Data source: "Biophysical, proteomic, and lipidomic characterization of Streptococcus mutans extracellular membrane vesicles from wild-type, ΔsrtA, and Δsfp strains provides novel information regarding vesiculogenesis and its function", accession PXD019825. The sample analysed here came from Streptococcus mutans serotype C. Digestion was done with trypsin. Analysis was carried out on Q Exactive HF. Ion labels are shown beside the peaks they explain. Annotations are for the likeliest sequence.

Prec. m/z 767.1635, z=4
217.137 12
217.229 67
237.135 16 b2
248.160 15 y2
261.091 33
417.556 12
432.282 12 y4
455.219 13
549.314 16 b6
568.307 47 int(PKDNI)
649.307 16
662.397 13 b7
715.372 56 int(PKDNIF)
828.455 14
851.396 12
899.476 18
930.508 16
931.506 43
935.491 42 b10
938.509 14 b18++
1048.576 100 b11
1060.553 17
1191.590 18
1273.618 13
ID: VHAGLAIDTGIPKDNIFIMENGDVLALTK
Estimated confidence: 90%
Error: -0.6 ppm
Backbone bonds with an ion: 8 of 28
Protein: Ribonuclease J (rnj, A0AAX1K145)
Organism: Streptococcus mutans
Measured neutral mass: 3064.625 Da